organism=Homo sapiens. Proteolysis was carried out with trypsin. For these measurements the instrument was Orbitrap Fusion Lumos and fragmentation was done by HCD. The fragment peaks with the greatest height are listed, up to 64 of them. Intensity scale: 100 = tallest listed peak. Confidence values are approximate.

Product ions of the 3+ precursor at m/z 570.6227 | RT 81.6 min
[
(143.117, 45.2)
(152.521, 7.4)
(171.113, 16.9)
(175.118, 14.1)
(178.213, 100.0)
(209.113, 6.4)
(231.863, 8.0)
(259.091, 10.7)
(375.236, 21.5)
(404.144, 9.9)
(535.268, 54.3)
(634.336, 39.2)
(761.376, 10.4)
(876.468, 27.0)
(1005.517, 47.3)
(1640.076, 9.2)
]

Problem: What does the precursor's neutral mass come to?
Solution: Computed: 1708.846 Da. Method: (m/z − 1.00728) × 3.

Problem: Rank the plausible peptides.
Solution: GLEEYLEK[GG]VC[Carbamidomethyl]SIR
Estimated probability: 99%

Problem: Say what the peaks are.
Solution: a2 = 143.117, b2 = 171.113, y1 = 175.118, EE internal = 259.091, y3 = 375.236, y4 = 535.268, y5 = 634.336, y11-H2O 2+ = 761.376, y6 = 876.468, y7 = 1005.517

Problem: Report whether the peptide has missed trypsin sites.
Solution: Zero.

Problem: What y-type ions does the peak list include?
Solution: y1, y3, y4, y5, y6 and y7.

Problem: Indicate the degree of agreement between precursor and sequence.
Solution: Theoretical m/z 570.6224; mass error +0.5 ppm.